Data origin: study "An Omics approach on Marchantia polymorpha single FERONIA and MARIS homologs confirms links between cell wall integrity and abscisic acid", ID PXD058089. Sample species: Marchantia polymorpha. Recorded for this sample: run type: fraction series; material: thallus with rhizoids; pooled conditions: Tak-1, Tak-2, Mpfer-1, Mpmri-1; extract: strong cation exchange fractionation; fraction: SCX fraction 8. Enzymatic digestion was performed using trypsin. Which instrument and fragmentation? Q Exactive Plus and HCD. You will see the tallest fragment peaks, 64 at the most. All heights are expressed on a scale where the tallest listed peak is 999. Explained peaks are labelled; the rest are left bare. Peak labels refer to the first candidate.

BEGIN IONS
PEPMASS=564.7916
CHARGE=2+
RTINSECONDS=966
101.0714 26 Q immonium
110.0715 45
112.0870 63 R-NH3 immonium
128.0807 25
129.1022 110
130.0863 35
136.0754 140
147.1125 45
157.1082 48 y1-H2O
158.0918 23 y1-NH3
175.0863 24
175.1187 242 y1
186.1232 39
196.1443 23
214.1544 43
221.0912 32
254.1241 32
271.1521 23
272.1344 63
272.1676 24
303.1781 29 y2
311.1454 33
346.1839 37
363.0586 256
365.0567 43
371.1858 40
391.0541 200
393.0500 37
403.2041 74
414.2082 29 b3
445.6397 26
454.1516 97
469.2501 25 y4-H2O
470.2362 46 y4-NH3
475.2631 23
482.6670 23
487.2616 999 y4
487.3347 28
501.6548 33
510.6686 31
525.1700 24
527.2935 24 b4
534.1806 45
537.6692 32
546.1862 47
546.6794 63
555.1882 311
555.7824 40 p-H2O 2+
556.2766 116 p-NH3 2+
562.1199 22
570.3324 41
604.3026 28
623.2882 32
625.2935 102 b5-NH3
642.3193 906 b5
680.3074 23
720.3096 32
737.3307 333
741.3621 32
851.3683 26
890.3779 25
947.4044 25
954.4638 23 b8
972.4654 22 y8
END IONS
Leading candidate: RQELDPSQR
Probability correct: 0.99
Competing matches: none
Molecular formula: C45H77N17O17
Monoisotopic mass: 1127.5683 Da
Intensity explained: 49%
Bond coverage: 6 of 8
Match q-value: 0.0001
Measured neutral mass: 1127.569 Da